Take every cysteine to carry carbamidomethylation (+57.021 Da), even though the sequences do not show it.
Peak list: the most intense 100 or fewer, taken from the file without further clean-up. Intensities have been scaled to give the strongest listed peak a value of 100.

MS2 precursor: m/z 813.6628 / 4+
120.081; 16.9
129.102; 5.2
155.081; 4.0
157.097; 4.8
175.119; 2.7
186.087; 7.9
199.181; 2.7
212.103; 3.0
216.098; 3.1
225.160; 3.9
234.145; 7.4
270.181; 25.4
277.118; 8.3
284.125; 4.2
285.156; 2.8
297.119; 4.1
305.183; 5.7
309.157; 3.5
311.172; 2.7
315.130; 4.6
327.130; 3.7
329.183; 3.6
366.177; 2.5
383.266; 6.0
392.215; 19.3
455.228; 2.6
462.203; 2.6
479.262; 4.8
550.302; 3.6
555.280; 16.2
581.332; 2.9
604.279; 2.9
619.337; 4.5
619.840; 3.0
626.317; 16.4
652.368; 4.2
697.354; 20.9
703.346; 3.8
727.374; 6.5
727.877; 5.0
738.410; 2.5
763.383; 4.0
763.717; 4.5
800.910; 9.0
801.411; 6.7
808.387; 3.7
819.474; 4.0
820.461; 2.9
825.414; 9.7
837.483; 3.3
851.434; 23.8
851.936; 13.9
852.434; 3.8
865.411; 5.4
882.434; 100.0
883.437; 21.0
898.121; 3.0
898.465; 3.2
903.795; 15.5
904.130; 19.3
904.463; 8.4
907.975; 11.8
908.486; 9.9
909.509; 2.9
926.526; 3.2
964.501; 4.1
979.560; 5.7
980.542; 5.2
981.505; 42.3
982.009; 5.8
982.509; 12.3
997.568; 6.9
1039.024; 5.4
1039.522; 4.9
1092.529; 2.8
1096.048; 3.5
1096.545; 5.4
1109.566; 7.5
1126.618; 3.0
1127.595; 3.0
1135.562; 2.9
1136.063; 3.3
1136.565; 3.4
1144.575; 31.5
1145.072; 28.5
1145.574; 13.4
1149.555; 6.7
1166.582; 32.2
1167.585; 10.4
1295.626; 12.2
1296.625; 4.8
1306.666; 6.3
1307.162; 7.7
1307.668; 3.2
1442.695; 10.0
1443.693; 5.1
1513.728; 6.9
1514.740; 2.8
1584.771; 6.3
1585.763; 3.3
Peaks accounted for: imm F 120.081 | b2-H2O 155.081 | y1 175.119 | b3-H2O 284.125 | int PPN 309.157 | int PND 327.130 | int GPPN 366.177 | y10^2 619.337 | y10^2 M+1 619.840 | y12^2 727.374 | y12^2 M+1 727.877 | y19^3 763.383 | y19^3 M+1 763.717 | y13^2 800.910 | y13^2 M+1 801.411 | b9 851.434 | b9 M+1 852.434 | y23^3 903.795 | y23^3 M+1 904.130 | y23^3 M+2 904.463 | y15^2 907.975 | b10 964.501 | y16^2 981.505 | y16^2 M+1 982.009 | y16^2 M+2 982.509 | y17^2 1039.024 | y17^2 M+1 1039.522 | y18^2 1096.048 | y18^2 M+1 1096.545 | y19-H2O^2 1135.562 | y19-H2O^2 M+1 1136.063 | y19-H2O^2 M+2 1136.565 | y19^2 1144.575 | y19^2 M+1 1145.072 | y19^2 M+2 1145.574 | y22^2 1306.666 | y22^2 M+1 1307.162 | y22^2 M+2 1307.668
Possible peptides:
1) ATELAGPPNLPNDFLTFTDVETETRHPIR, 99%
Mods: none
Formula: C144H223N39O47
Calculated mass: 3250.6259 Da
Precursor mass error: -1.2 ppm
Intensity explained: 40%
Cleavages seen: 12 of 28
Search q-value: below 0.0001
Order not shown by the fragments: A1-G6, P8-N9, L15-T16, T18-D19, V20-I28

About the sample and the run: Species: Toxoplasma gondii ME49. Conditions of this sample: strain: ME49; extract: in-gel tryptic digest. Digestion: trypsin. Instrument = Orbitrap Eclipse.